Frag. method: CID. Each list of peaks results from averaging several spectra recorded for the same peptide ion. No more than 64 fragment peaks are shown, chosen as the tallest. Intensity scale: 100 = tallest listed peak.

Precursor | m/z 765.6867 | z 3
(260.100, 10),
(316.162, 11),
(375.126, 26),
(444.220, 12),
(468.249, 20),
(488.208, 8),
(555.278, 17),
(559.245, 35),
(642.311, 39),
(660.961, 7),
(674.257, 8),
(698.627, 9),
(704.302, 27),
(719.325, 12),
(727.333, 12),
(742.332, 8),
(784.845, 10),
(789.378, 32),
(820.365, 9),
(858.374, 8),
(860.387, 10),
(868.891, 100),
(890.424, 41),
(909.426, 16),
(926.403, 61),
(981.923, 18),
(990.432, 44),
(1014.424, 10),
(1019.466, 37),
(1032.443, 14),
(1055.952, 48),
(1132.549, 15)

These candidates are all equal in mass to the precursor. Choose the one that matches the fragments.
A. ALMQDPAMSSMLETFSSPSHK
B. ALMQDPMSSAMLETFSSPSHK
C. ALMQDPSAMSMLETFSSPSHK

A fits best. b and y ions matched in the spectrum: 20 for A, 16 for B and 16 for C.

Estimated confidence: secure, 99%
Labelled peaks: 868.891 -> y16++, 926.403 -> y17++, 1055.952 -> y19++, 990.432 -> y18++, 890.424 -> y8, 642.311 -> y6, 1019.466 -> y9, 559.245 -> b5, 789.378 -> y7, 704.302 -> y19+++, 375.126 -> int MQD, 468.249 -> y4, 981.923 -> y18-NH3++, 555.278 -> y5, 1132.549 -> y10, 1032.443 -> b10, 719.325 -> y13++, 444.220 -> b4, 727.333 -> b7, 316.162 -> b3, 784.845 -> y14++, 260.100 -> int MQ, 1014.424 -> b10-H2O, 820.365 -> y15++, 488.208 -> int LMQD, 858.374 -> b8